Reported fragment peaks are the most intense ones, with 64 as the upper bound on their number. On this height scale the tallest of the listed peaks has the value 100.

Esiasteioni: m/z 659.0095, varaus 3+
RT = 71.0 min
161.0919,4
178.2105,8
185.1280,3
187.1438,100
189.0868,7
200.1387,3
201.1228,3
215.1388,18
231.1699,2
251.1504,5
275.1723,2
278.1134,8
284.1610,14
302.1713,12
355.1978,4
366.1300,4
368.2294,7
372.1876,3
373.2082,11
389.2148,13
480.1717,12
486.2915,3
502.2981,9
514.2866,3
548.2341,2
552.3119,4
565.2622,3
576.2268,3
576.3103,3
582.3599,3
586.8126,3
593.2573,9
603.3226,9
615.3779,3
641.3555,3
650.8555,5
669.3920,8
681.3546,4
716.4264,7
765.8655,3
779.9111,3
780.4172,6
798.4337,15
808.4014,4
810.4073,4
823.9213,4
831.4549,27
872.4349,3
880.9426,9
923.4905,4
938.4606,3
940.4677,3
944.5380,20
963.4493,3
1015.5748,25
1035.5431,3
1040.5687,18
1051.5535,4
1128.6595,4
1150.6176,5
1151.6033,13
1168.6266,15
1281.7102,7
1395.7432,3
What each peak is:
187.14	a2
1040.57	y8
215.14	b2
1168.63	y9
798.43	y7
284.16	b3-H2O
1151.60	y9-NH3
480.17	int SDYN
302.17	b3
880.94	y14 2+
669.39	y6
278.11	int YN
1281.71	y10
368.23	y3
189.09	int ST
780.42	y7-H2O
1150.62	y9-H2O
251.15	int LH
366.13	int SDY
161.09	int ST-CO
372.19	int K[+114.0429]E
872.43	y14-NH3 2+
779.91	y12 2+
1395.74	y11
576.31	y9-NH3 2+
201.12	int LS
641.36	y10 2+
582.36	y5
231.17	y2
Possible sequences:
#1 TLSDYNIQK[+114.0429]ESTLHLV: 99%
Formula: C86H139N23O30
Calculated monoisotopic mass: 1974.0058 Da
Precursor error: +0.4 ppm
Bond coverage: 12 of 15
Measured neutral mass: 1974.007 Da
Cleavage: one end was not made by the enzyme
Residues the ladder does not order: T1-L2, T12-L13, L15-V16

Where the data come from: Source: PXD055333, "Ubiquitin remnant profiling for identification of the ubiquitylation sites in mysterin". Origin (species): Homo sapiens. The sample: strain: HEK293T; material: cells; genotype: mysterin RZ finger mutant (H4509A) overexpression; extract: K-ε-GG ubiquitin remnant peptide enrichment. The proteins underwent trypsin digestion. Mass spectrometer Orbitrap Fusion Lumos, fragmentation HCD.